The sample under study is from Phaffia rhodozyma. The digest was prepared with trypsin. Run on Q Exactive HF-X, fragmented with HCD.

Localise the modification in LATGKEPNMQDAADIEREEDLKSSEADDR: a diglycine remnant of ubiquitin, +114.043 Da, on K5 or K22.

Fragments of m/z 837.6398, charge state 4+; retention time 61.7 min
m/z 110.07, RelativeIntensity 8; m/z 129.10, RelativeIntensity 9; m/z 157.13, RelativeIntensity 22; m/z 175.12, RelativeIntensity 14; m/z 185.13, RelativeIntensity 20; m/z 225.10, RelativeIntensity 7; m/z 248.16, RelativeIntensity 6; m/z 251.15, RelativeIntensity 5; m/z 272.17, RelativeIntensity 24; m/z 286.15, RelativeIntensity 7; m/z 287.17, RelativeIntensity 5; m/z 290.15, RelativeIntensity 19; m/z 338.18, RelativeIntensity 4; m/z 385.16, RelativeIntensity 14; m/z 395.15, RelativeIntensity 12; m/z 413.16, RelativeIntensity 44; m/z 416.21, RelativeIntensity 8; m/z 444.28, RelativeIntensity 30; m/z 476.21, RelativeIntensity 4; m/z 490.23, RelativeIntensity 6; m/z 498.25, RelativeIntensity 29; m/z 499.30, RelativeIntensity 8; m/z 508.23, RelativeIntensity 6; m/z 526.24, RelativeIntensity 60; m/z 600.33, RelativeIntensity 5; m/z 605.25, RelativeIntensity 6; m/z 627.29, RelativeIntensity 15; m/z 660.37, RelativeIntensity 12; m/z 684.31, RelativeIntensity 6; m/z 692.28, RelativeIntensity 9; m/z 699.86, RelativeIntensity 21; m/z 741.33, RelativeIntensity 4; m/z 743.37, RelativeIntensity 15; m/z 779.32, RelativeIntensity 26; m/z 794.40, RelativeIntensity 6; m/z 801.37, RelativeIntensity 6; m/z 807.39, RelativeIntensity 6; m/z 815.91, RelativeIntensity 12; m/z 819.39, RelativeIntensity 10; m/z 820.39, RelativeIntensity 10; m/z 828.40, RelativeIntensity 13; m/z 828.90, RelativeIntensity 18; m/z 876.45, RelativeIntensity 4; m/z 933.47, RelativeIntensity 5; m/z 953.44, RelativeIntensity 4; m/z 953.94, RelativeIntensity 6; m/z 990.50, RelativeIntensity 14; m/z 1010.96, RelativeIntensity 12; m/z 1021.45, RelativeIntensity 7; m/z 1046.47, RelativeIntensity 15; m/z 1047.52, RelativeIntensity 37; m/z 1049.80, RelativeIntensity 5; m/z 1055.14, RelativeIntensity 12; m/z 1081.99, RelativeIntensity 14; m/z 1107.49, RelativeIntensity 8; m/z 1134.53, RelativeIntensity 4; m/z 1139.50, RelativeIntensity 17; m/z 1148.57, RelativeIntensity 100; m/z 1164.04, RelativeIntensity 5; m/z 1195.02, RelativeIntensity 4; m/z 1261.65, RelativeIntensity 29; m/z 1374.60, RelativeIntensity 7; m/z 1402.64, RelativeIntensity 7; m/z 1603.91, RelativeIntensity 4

ion(s): y17^2 at 1046.47, y18^2 at 1081.99 and y19^2 at 1139.50 | fits: K22 | does not fit: K5. The modified residue is K22: LATGKEPNMQDAADIEREEDLK(+114.04)SSEADDR.

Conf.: confident, 99%
Marked peaks:
a2	157.13
y1	175.12
b2	185.13
int TGK	287.17
y2	290.15
int TGKE	416.21
y4	476.21
b6	600.33
y5	605.25
y6	692.28
y7	779.32
b8-NH3	794.40
y15^2	953.44
y15^2 M+1	953.94
y16^2	1010.96
y8	1021.45
y17^2	1046.47
y27^3	1055.14
y18^2	1081.99
b20^2	1107.49
y9	1134.53
y19^2	1139.50
b21^2	1164.04
y20-NH3^2	1195.02
y23^2	1374.60